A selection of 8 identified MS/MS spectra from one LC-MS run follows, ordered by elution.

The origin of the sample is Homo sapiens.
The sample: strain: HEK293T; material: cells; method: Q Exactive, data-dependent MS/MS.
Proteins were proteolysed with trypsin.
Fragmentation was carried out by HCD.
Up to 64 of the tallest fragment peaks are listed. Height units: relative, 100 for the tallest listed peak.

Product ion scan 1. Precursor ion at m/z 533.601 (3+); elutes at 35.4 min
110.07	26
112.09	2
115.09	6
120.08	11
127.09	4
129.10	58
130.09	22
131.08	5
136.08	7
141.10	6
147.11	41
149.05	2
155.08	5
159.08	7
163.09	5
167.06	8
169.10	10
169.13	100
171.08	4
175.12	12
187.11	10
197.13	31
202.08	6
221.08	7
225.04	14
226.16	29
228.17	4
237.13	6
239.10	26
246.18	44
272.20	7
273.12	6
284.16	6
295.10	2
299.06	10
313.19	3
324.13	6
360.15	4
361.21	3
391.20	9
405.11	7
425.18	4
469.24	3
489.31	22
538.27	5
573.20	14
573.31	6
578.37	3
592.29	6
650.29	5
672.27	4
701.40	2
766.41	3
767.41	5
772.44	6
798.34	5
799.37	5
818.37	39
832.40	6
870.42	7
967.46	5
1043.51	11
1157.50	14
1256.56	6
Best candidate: PVSANSPKPAC[+57.0215]EDVK (99%)
Neutral mass: 1597.781 Da
Order not fixed by the main ion series: P1-V2, A4-N5, P7-K8, P9-A10, C11-E12
Ion assignments: {"129.10": "y1-H2O", "130.09": "y1-NH3", "131.08": "SA-CO internal", "141.10": "PA-CO internal", "147.11": "y1", "159.08": "SA internal", "169.10": "PA internal", "169.13": "a2", "187.11": "VS internal", "197.13": "b2", "202.08": "NS internal", "226.16": "PK internal", "228.17": "y2-H2O", "246.18": "y2", "273.12": "SAN internal", "284.16": "b3", "313.19": "SPK internal", "360.15": "SANS internal", "361.21": "y3", "405.11": "C[+57.0215]ED internal", "469.24": "b5", "538.27": "b6-H2O", "573.20": "PAC[+57.0215]ED internal", "650.29": "y5", "818.37": "y7", "1043.51": "y9"}

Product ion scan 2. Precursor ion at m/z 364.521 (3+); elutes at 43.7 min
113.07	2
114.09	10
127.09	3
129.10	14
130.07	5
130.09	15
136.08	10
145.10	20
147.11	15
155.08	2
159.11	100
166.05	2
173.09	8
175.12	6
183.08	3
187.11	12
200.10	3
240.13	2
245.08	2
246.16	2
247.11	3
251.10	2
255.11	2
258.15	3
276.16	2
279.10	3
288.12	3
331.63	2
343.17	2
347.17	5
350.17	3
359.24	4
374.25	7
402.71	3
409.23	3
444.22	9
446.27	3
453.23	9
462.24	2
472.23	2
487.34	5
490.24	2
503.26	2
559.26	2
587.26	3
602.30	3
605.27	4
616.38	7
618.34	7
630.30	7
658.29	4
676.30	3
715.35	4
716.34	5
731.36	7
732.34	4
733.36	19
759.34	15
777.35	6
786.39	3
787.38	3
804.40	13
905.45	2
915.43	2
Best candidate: SVTADRWEK (99%)
Neutral mass: 1090.541 Da
Order not fixed by the main ion series: S1-V2
Ion assignments: {"129.10": "y1-H2O", "130.09": "y1-NH3", "145.10": "TA-CO internal", "147.11": "y1", "155.08": "TA-H2O internal", "159.11": "a2", "173.09": "TA internal", "187.11": "b2", "258.15": "y2-H2O", "276.16": "y2", "288.12": "TAD internal", "343.17": "ADR internal", "402.71": "y6++", "444.22": "y3-H2O", "453.23": "y7++", "462.24": "y3", "472.23": "RWE internal", "587.26": "DRWE internal", "618.34": "y4", "715.35": "y5-H2O", "716.34": "y5-NH3", "733.36": "y5", "786.39": "y6-H2O", "787.38": "y6-NH3", "804.40": "y6", "905.45": "y7"}

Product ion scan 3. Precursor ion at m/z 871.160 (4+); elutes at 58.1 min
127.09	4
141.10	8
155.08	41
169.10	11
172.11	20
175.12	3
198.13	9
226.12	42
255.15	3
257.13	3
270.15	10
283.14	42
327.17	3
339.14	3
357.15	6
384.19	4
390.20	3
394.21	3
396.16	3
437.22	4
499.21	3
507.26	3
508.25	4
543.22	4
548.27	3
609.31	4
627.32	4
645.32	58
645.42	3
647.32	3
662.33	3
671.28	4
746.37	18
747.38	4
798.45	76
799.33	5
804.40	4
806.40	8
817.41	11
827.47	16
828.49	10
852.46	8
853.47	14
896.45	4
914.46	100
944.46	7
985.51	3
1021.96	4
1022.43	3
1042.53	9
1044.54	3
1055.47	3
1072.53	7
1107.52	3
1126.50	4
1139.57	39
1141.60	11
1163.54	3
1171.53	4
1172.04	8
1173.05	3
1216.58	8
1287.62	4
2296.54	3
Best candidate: GGGGGAGEQQQQAGSGAPHTPQTPGQPGAPATPGTAGDK with an M+1 precursor (85%)
Neutral mass: 3480.611 Da (M+1 peak)
Order not fixed by the main ion series: G1-A6, G7-E8, G14-G25, G34-T35, A36-K39
Ion assignments: {"127.09": "PG-CO internal", "141.10": "AP-CO internal", "155.08": "PG internal", "169.10": "AP internal", "198.13": "PQ-CO internal", "226.12": "PQ internal", "257.13": "QQ internal", "270.15": "PAT internal", "283.14": "PGQ internal", "327.17": "TPQ internal", "339.14": "b6-H2O", "357.15": "b6", "384.19": "QTPG internal", "390.20": "y4", "396.16": "b7-H2O", "437.22": "PGQPG internal", "499.21": "PGTAGD internal", "508.25": "PGQPGA internal", "543.22": "b8", "548.27": "y6", "609.31": "PQTPGQ internal", "627.32": "y7-H2O", "645.32": "y7", "662.33": "PHTPQT internal", "671.28": "b9", "746.37": "y8", "799.33": "b10", "817.41": "y9", "896.45": "y10-H2O", "914.46": "y10", "985.51": "y11", "1021.96": "b23-NH3++", "1042.53": "y12", "1055.47": "b12", "1107.52": "b25++", "1126.50": "b13", "1139.57": "y13", "1171.53": "b26++", "1172.04": "b26++ isotope"}

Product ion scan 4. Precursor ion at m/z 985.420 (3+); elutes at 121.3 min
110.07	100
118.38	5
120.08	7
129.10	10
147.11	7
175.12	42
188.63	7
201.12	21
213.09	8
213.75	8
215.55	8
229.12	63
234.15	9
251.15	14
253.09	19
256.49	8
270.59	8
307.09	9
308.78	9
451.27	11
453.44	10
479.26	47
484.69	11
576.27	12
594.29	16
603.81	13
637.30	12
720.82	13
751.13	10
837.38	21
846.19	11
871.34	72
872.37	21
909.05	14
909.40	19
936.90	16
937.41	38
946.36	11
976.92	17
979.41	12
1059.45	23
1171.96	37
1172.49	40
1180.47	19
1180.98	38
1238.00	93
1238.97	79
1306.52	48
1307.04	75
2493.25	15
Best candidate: DLIHDQDEDEEEEEGQRFYAGGSER with an M+1 precursor (90%)
Neutral mass: 2953.238 Da (M+1 peak)
Order not fixed by the main ion series: D1-L2, Q6-D7, E8-D9, E11-Y19, A20-E24
Ion assignments: {"110.07": "immonium H", "120.08": "immonium F", "175.12": "y1", "201.12": "a2", "229.12": "b2", "251.15": "IH internal", "253.09": "HD internal", "451.27": "a4", "479.26": "b4", "576.27": "y6", "594.29": "b5", "837.38": "b7", "872.37": "y15++", "909.05": "y23+++", "936.90": "y16++", "937.41": "y16++ isotope", "979.41": "precursor-NH3+++", "1171.96": "y20-NH3++", "1180.47": "y20++", "1180.98": "b19-NH3++", "1238.00": "y21++", "1306.52": "y22++"}

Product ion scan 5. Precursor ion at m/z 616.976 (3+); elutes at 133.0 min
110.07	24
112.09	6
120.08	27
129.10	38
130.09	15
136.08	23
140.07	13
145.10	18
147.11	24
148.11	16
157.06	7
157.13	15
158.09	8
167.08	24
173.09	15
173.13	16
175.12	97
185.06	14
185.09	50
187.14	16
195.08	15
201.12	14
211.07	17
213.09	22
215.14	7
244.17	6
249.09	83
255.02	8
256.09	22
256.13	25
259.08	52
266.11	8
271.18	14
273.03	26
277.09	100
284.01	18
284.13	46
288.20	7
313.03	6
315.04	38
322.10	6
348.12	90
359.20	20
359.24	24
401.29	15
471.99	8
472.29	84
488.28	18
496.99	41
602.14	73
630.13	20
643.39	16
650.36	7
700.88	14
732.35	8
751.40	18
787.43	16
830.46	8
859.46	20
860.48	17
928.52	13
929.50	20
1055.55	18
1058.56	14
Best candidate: M[+15.9949]EATTAGVGRLEEEALR (99%)
Neutral mass: 1847.906 Da
Order not fixed by the main ion series: M1-E2, A6-R10, L11-E13
Ion assignments: {"112.09": "immonium R-NH3", "158.09": "y1-NH3", "175.12": "y1", "213.09": "b2-CH4SO", "249.09": "a2", "259.08": "b2-H2O", "271.18": "y2-NH3", "277.09": "b2", "284.13": "b3-CH4SO", "288.20": "y2", "348.12": "b3", "359.24": "y3", "488.28": "y4", "650.36": "y12++", "700.88": "y13++", "751.40": "y14++", "859.46": "y7", "1055.55": "y9-NH3"}

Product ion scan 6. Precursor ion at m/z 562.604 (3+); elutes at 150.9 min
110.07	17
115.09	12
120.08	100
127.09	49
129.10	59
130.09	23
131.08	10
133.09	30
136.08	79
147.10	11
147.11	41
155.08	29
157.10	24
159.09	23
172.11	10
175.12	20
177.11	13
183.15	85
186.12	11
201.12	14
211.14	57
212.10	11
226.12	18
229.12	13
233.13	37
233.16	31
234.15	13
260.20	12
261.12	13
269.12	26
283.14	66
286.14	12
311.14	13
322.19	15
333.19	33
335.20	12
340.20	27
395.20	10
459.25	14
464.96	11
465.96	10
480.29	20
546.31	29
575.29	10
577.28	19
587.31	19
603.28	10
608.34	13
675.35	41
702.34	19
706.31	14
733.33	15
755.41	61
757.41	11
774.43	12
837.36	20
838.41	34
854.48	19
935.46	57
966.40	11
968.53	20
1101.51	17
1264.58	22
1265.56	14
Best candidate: FYGPQGTPYEGGVWK (99%)
Neutral mass: 1684.790 Da
Order not fixed by the main ion series: F1-Y2, G3-T7, E10-V13
Ion assignments: {"120.08": "immonium F", "129.10": "y1-H2O", "130.09": "y1-NH3", "136.08": "immonium Y", "147.11": "y1", "159.09": "immonium W", "283.14": "a2", "311.14": "b2", "333.19": "y2", "603.28": "PYEGGV internal", "675.35": "y6", "733.33": "b7-H2O", "838.41": "y7", "935.46": "y8"}

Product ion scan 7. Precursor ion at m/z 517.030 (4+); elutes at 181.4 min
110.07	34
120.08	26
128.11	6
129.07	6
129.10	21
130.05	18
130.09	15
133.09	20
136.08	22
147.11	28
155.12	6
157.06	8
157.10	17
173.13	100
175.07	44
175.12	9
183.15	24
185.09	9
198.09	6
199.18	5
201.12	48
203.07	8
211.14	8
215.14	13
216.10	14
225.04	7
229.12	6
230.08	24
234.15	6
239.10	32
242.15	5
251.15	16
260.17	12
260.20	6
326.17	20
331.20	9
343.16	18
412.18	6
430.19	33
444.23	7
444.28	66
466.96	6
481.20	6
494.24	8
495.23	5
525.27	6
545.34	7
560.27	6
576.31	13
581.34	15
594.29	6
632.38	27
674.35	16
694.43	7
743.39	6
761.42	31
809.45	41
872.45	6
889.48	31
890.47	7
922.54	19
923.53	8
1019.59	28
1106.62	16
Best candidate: TVNDLSSQLSPLDLHPSLK with an M+1 precursor (90%)
Neutral mass: 2064.091 Da (M+1 peak)
Order not fixed by the main ion series: T1-V2, N3-D4, S6-L9, P16-S17
Ion assignments: {"110.07": "immonium H", "129.10": "y1-H2O", "130.09": "y1-NH3", "147.11": "y1", "157.06": "SS-H2O internal", "157.10": "SP-CO internal", "173.13": "a2", "175.07": "SS internal", "183.15": "PL-CO internal", "185.09": "SP internal", "198.09": "SQ-H2O internal", "201.12": "b2", "211.14": "PL internal", "216.10": "SQ internal", "229.12": "DL internal", "230.08": "ND internal", "242.15": "QL internal", "251.15": "LH internal", "260.20": "y2", "326.17": "PLD internal", "343.16": "NDL internal", "412.18": "b4-H2O", "430.19": "b4", "444.28": "y4", "525.27": "b5-H2O", "576.31": "PLDLH internal", "581.34": "y5", "694.43": "y6", "761.42": "y14++", "809.45": "y7", "922.54": "y8", "1019.59": "y9", "1106.62": "y10"}

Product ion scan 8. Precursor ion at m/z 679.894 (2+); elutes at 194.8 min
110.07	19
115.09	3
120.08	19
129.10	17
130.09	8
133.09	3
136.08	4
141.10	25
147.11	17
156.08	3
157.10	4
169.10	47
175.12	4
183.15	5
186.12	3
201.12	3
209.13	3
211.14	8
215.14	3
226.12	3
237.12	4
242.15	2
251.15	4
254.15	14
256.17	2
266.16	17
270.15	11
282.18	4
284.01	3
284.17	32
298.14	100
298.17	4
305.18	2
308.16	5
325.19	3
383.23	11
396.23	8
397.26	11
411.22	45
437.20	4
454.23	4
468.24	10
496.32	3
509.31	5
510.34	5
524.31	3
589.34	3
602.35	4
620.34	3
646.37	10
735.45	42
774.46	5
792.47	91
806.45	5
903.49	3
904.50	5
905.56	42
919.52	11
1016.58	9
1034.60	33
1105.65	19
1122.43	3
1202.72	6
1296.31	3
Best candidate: [+43.0058]-LPAELGPQLLHK (99%)
Neutral mass: 1357.773 Da
Order not fixed by the main ion series: P7-Q8
Ion assignments: {"110.07": "immonium H", "129.10": "a1", "130.09": "y1-NH3", "141.10": "PA-CO internal", "147.11": "y1", "157.10": "b1", "169.10": "PA internal", "226.12": "PQ internal", "242.15": "QL internal", "251.15": "LH internal", "254.15": "b2", "266.16": "y2-H2O", "284.17": "y2", "298.14": "PAE internal", "325.19": "b3", "396.23": "LGPQ internal", "397.26": "y3", "411.22": "PAEL internal", "454.23": "b4", "468.24": "PAELG internal", "510.34": "y4", "735.45": "y6", "792.47": "y7", "905.56": "y8", "1016.58": "y9-H2O", "1034.60": "y9", "1105.65": "y10"}